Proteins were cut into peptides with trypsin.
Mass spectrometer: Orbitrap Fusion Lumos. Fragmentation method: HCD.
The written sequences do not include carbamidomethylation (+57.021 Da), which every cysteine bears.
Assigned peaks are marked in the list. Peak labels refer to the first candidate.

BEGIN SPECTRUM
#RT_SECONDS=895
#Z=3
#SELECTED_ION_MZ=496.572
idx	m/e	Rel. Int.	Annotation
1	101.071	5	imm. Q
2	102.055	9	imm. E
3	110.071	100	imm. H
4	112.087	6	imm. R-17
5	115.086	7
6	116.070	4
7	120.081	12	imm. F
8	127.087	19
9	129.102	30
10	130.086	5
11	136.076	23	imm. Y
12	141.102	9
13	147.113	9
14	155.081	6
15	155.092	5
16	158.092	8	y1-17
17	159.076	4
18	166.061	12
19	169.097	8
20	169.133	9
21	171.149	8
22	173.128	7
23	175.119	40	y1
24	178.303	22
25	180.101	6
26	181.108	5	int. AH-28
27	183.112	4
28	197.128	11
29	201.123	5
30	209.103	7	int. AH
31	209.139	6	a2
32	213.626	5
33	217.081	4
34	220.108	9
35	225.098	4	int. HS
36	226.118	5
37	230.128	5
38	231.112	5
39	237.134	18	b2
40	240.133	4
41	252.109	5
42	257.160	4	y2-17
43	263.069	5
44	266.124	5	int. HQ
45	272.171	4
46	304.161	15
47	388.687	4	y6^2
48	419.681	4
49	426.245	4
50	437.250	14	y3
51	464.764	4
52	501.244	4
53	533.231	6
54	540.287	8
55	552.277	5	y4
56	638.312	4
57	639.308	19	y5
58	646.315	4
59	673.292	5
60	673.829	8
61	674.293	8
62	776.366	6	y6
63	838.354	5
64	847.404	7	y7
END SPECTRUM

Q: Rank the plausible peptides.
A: VHQFEAHSDYVR
Confidence: near certain, 99%

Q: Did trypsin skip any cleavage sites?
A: The peptide contains none.

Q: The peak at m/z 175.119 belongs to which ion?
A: It is y1 at m/z 175.119: the last residue (R), charge 1+.